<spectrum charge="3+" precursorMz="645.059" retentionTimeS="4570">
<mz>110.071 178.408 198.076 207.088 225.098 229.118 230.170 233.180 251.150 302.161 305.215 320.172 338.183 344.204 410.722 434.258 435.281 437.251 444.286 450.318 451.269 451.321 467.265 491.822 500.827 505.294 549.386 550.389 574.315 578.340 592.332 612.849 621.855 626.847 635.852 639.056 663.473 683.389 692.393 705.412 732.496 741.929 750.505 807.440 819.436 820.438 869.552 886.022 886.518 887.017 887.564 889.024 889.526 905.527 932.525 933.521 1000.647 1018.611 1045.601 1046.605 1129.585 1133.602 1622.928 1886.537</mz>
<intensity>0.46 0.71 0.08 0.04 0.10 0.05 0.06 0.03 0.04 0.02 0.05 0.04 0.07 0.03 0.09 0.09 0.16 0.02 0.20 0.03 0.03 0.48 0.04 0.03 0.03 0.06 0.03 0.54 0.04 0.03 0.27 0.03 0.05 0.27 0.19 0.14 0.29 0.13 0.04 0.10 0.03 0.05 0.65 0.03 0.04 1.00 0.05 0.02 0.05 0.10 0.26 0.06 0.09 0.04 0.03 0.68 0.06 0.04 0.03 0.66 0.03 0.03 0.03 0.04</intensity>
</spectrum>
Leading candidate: (tmtpro)-EASIDILHSIVK(tmtpro) (confident)
Chemical formula: C75[13C]14H151N17[15N]4O25
Intensity explained: 81%
Protein: 26S proteasome non-ATPase regulatory subunit 11 (PSMD11, O00231)
Location: 21-32
Organism: Homo sapiens
Observed mass: 1932.155 Da
Order not fixed by the main ion series: none
Marked peaks: b5 at 820.44, b6 at 933.52, b7 at 1046.61, y4 at 750.51, y2 at 550.39, y1 at 451.32, imm. H at 110.07, y3 at 663.47, b9-H2O²⁺ at 626.85, b3 at 592.33, y5 at 887.56, y5²⁺ at 444.29, b9²⁺ at 635.85, y5-H2O²⁺ at 435.28, prec-H2O³⁺ at 639.06, b10-H2O²⁺ at 683.39, internal HS at 225.10, b4 at 705.41, b1 at 434.26, internal LHS at 338.18, y6 at 1000.65, b2 at 505.29, internal ID at 229.12, b11²⁺ at 741.93, y5-H2O at 869.55, whole tag at 305.22, internal LH at 251.15, b3-H2O at 574.32, a6 at 905.53, b10²⁺ at 692.39, internal LHS-H2O at 320.17, a7 at 1018.61, internal HS-H2O at 207.09, y6-H2O²⁺ at 491.82, y6²⁺ at 500.83, y4-H2O at 732.50, internal ILHS at 451.27, internal HSIV at 437.25

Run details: Biological source: Homo sapiens. Sample conditions: strain: HCT116; material: cell lysate; extract: soluble fraction after 48-58 °C heat gradient; multiplexed treatments: water control, O-acetyl-ADP-ribose, ADP-ribose, nicotinamide, NAD, AMP (1 mM each). Protein cleavage by trypsin. Run on Orbitrap Fusion Lumos, fragmented with HCD.